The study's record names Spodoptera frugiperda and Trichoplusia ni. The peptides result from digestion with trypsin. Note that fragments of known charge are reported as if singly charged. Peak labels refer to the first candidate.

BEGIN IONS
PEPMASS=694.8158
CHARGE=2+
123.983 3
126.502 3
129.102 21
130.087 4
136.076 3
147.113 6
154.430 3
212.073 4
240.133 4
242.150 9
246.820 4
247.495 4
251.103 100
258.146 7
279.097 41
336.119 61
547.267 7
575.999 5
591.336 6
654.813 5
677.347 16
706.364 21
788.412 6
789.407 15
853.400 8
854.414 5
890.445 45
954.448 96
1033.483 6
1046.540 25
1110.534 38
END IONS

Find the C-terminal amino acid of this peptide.
Lysine, K.

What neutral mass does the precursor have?
1387.617 Da, which is the difference m/z − 1.00728 multiplied by 2.

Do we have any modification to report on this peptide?
Yes. To be listed: oxidation on M6.

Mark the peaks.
{"251.103": "a2", "954.448": "y8", "336.119": "b3", "890.445": "y8-CH4SO", "279.097": "b2", "1110.534": "y10", "1046.540": "y10-CH4SO", "706.364": "y6", "129.102": "y1-H2O", "853.400": "y7", "258.146": "y2-H2O", "591.336": "y5", "147.113": "y1", "130.087": "y1-NH3", "136.076": "imm Y"}

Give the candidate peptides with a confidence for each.
DYGVTM[Oxidation]DTTLEK
Match confidence: 99%
Other contenders: none

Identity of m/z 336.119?
Peak at m/z 336.119, assigned b3: the first 3 residues (DYG), charge 1+.